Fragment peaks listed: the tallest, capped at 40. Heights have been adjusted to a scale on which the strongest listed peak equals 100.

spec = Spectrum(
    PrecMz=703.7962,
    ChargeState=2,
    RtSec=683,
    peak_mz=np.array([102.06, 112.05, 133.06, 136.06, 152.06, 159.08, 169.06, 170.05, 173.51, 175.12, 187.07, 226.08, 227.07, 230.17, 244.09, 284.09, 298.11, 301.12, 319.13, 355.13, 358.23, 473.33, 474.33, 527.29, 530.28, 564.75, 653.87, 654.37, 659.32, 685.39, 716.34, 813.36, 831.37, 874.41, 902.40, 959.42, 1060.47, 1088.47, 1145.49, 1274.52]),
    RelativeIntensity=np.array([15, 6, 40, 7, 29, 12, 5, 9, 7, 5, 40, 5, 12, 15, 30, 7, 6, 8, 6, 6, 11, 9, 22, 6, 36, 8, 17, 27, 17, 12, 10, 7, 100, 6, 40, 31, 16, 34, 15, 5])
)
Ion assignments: {"y1 +N": 133.06, "y3 +GE": 319.13, "b1 +(+229.16)-Q": 358.23, "b3 +GD": 530.28, "b4 +E": 659.32, "b5 +G": 716.34, "b6 +D": 831.37, "b7 +A": 902.40, "b8 +G": 959.42, "b9 +E": 1088.47, "b10 +G": 1145.49, "b11 +E": 1274.52, "y2-H2O": 244.09, "y3-H2O": 301.12, "b6-H2O": 813.36, "a7": 874.41, "a9": 1060.47, "internal EG-CO": 159.08, "internal EG-H2O": 169.06, "internal EG": 187.07, "Imm-E": 102.06, "whole tag": 230.17}
Top candidate: (+229.16)-QGDEGDAGEGEN
Chance of being right: 99%
Modified residues: a TMT 6/10/11-plex tag on the N-terminus | Formula: C51[13C]4H84N15[15N]O27 | Monoisotopic mass: 1405.5796 Da | Intensity explained: 71% | Protein: 14-3-3 protein beta/alpha (YWHAB, P31946) | Protein positions: 235-246 | Organism: Homo sapiens | Precursor neutral mass: 1405.578 Da | Order not shown by the fragments: G2-D3

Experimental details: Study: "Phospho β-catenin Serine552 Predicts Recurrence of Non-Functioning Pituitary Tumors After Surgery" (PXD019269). The sample was sourced from Homo sapiens. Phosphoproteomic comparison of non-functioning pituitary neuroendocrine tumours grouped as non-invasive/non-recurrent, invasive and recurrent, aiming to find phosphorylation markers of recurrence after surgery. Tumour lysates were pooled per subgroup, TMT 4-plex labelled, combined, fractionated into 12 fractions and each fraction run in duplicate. The peptides result from digestion with trypsin. For these measurements the instrument was LTQ Orbitrap and fragmentation was done by HCD.